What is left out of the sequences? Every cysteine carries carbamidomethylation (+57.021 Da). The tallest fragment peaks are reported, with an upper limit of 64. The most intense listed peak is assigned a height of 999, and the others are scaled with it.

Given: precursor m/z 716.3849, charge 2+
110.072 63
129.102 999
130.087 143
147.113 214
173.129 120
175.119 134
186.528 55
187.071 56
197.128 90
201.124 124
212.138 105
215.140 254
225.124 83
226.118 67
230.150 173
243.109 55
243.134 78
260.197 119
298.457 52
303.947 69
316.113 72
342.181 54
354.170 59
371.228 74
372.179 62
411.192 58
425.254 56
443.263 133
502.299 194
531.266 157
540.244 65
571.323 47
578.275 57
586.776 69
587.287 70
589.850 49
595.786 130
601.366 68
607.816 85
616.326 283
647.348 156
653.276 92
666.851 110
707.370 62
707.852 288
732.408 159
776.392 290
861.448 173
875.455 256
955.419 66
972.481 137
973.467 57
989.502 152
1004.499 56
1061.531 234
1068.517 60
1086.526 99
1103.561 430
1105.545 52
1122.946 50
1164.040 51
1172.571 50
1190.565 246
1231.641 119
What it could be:
  VTKNQEMVNQIK, near certain
Formula: C60H106N18O20S
Theoretical neutral mass: 1430.7551 Da
Precursor mass error: +0.1 ppm
Matched intensity: 50%
Bond coverage: 10 of 11
Organism: Mus musculus
Order taken from the database: N9-Q10
Annotation: 147.113 [y1 +K], 260.197 [y2 +I], 502.299 [y4 +NQ], 601.366 [y5 +V], 732.408 [y6 +M], 861.448 [y7 +E], 989.502 [y8 +Q], 1103.561 [y9 +N], 1231.641 [y10 +K], 616.326 [y10++], 666.851 [y11++ +T], 201.124 [b2 +VT], 443.263 [b4 +KN], 571.323 [b5 +Q], 1172.571 [b10], 129.102 [y1-H2O], 130.087 [y1-NH3], 371.228 [y3-NH3], 972.481 [y8-NH3], 1086.526 [y9-NH3], 607.816 [y10-NH3++], 425.254 [b4-H2O], 578.275 [b10-NH3++], 173.129 [a2]
Likely co-fragmented peptide: ELEGEVESEQKR/2 at m/z 716.85, with 175.119 [y1], 243.134 [b2], 372.179 [b3], 647.348 [y5], 776.392 [y6], 875.455 [y7], 1004.499 [y8], 1190.565 [y10]

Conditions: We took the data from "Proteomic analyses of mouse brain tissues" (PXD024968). The sample is from Mus musculus. Protein digestion was performed with trypsin. Acquisition: HCD on Q Exactive HF.